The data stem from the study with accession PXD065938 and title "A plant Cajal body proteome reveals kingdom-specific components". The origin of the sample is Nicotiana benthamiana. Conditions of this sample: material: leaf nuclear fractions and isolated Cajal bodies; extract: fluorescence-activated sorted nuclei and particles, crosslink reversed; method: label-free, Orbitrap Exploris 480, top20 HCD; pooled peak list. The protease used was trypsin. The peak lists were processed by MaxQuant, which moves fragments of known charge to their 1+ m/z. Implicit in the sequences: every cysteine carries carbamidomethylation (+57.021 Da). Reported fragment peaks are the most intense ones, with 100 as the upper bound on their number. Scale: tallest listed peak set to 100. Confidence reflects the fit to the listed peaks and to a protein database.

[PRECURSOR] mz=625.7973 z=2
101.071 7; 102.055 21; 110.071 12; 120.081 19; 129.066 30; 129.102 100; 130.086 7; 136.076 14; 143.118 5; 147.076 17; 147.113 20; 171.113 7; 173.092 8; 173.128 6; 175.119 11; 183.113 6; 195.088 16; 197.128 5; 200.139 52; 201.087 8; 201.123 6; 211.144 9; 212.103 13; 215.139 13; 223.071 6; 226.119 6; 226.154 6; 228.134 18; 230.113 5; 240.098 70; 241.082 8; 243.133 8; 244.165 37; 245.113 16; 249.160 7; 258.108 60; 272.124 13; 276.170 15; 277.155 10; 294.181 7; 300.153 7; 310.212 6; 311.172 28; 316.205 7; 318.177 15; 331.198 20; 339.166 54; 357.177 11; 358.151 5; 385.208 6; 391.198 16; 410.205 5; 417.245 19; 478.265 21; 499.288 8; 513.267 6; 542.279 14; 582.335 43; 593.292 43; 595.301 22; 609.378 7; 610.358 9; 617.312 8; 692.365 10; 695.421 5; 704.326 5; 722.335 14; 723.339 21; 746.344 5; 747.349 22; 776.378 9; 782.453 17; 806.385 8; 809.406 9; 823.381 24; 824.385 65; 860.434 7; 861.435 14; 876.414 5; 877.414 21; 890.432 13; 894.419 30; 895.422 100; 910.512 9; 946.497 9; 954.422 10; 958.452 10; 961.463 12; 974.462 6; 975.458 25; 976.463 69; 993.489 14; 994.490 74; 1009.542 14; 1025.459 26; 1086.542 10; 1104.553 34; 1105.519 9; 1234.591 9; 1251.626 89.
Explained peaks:
- 147.113: y1+ +K
- 244.165: y2+ +P
- 331.198: y3+ +S
- 478.265: y4+ +F
- 593.292: y5+ +D
- 722.335: y6+ +E
- 823.381: y7+ +T
- 894.419: y8+ +A
- 993.489: y9+ +V
- 258.108: b2+ +EQ
- 357.177: b3+ +V
- 129.102: y1-H2O+
- 130.086: y1-NH3+
- 226.154: y2-H2O+
- 704.326: y6-H2O+
- 876.414: y8-H2O+
- 976.463: y9-NH3+
- 240.098: b2-H2O+
- 241.082: b2-NH3+
- 339.166: b3-H2O+
- 410.205: b4-H2O+
- 102.055: a1+
- 230.113: a2+
- 101.071: imm. Q
- 120.081: imm. F
ID: EQVATEDFSPK (99%)
Theoretical neutral mass: 1249.5826 Da
Error: -2.1 ppm
Intensity explained: 35%
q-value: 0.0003